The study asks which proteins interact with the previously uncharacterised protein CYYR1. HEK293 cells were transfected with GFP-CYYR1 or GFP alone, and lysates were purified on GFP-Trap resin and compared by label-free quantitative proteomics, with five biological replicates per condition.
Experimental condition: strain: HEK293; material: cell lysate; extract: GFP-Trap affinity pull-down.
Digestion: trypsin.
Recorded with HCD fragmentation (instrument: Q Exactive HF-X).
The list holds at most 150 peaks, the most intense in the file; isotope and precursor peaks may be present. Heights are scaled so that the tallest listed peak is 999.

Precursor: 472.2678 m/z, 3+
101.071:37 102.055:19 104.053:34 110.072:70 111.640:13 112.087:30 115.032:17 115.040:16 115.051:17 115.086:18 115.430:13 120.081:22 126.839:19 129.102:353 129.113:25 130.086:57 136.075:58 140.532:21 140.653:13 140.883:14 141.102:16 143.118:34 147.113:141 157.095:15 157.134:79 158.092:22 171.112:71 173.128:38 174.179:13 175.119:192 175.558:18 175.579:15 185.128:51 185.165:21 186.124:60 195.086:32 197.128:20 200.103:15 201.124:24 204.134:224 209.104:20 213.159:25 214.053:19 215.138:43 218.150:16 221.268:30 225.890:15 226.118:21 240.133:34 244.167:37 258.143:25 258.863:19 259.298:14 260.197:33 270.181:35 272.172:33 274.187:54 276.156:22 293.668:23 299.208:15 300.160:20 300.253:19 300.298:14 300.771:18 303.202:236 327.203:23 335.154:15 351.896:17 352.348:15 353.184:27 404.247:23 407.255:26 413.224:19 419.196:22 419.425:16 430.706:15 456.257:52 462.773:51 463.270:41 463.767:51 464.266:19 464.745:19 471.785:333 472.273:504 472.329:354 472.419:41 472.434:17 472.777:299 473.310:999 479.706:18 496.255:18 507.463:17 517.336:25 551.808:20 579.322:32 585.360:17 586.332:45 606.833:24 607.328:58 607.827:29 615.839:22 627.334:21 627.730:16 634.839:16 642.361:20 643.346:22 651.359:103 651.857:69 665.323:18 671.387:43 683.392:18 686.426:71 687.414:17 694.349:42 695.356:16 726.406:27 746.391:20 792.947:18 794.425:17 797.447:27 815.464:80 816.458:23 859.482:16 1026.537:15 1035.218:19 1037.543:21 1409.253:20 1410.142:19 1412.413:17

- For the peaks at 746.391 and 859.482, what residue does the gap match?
  The spacing comes out at 113.091. That corresponds to leucine or isoleucine (L/I), residue mass 113.084.

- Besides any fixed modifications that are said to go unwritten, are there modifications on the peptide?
  No, none.

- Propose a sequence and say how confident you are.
  1) IAQDKLNDIKEK [0.99]

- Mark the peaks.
  129.102 (y1-H2O+), 147.113 (y1+), 651.359 (y11++), 157.134 (a2+), 651.857 (y11++ isotope), 607.328 (y10-NH3++), 130.086 (y1-NH3+), 185.128 (b2+), 101.071 (immonium Q), 607.827 (y10-NH3++ isotope), 517.336 (y4+), 258.143 (y2-H2O+), 606.833 (y10-H2O++), 404.247 (y3+), 276.156 (y2+), 615.839 (y10++), 746.391 (y6+), 551.808 (y9++), 642.361 (y11-H2O++), 102.055 (immonium E), 634.839 (b11++), 859.482 (y7+)

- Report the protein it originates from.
  DNA repair protein RAD50 (RAD50, Q92878), residues 939 to 950.

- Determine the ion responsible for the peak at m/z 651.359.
  The peak at m/z 651.359 is y11++: the last 11 residues (AQDKLNDIKEK), charge 2+.